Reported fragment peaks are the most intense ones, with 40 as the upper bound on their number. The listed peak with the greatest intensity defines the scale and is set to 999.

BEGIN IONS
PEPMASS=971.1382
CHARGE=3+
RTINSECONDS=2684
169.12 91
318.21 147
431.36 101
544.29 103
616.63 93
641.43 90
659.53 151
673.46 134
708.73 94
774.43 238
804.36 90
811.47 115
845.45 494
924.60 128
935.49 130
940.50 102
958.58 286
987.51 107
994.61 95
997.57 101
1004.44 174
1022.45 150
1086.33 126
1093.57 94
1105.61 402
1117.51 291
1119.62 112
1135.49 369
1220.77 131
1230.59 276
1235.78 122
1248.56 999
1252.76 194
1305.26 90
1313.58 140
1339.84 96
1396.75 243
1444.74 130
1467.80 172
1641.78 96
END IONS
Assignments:
- 431.36: y4
- 544.29: y5
- 659.53: y6
- 774.43: y7
- 845.45: y8
- 958.58: y9
- 1105.61: y10
- 1252.76: y11
- 1339.84: y12
- 1396.75: y13
- 1467.80: y14
- 811.47: y23^3
- 804.36: b7
- 935.49: b8
- 1022.45: b9
- 1135.49: b10
- 1248.56: b11
- 673.46: b12^2
- 1444.74: b13
- 641.43: y6-18
- 940.50: y9-18
- 1004.44: b9-18
- 1117.51: b10-18
- 1230.59: b11-18
- 1641.78: b16-18
- 318.21: y3 or b3
Likeliest peptide: EMGYGEHMSLLPVAGSFFLADDLLNGK - almost certain
Elemental formula: C131H199N31O40S2
Calculated mass: 2910.3932 Da
Bonds covered: 18 of 26
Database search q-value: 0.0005
Precursor neutral mass: 2910.393 Da

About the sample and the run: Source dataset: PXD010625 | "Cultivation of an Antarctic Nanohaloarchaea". Digestion of the proteins employed trypsin. Measured on Orbitrap Fusion Lumos. Fragment m/z values are accurate only to about 0.5.